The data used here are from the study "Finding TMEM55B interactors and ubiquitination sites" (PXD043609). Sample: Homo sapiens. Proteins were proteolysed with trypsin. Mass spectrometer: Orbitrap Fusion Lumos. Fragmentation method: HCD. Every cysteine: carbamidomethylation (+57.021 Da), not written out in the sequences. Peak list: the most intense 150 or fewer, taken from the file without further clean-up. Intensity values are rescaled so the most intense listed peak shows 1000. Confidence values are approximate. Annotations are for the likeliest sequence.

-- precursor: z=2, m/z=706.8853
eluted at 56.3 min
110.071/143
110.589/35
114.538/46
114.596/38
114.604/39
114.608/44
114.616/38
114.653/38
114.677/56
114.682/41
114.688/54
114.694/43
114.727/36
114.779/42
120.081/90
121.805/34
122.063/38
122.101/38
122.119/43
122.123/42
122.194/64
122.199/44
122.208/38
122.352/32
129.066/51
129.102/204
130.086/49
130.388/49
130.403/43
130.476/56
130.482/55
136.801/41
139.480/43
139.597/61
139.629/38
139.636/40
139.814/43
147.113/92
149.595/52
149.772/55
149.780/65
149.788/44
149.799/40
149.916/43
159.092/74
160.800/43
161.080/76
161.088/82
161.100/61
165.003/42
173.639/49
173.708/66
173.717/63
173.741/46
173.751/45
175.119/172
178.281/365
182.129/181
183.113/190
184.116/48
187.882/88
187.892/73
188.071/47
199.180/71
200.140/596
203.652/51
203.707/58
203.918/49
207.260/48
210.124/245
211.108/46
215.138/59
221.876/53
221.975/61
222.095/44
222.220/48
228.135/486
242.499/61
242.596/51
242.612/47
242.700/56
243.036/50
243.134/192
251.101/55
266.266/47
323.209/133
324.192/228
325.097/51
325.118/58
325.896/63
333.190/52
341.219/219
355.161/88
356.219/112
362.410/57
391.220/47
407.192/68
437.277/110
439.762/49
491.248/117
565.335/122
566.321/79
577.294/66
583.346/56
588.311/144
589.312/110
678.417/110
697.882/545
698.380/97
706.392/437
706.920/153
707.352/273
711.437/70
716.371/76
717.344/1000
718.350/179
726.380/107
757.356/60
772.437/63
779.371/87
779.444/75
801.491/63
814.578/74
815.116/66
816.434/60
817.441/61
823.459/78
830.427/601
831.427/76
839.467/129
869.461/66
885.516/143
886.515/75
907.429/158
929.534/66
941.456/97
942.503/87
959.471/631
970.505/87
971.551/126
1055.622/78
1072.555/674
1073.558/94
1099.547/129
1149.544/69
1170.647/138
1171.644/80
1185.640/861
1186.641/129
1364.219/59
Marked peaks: 147.113 y1; 491.248 y4; 717.344 y6; 830.427 y7; 959.471 y8; 1072.555 y9; 1185.640 y10; 228.135 b2; 341.219 b3; 583.346 b5; 129.102 y1-H2O; 130.086 y1-NH3; 941.456 y8-H2O; 210.124 b2-H2O; 211.108 b2-NH3; 323.209 b3-H2O; 324.192 b3-NH3; 437.277 b4-NH3; 565.335 b5-H2O; 566.321 b5-NH3; 678.417 b6-H2O; 200.140 a2; 697.882 prec-H2O(2+); 215.138 internal-LE-CO; 243.134 internal-LE; 355.161 internal-PEQ; 356.219 internal-ILE; 698.380 prec-H2O(2+) iso1; 718.350 y6 iso1; 831.427 y7 iso1; 1073.558 y9 iso1; 1186.641 y10 iso1
First choice: QVILELPEQSEK
How sure: 99%
Precursor mass error: +0.1 ppm | From protein: Differentially expressed in FDCP 8 homolog (DEF8, Q6ZN54) | Location: 155-166 | Measured neutral mass: 1411.756 Da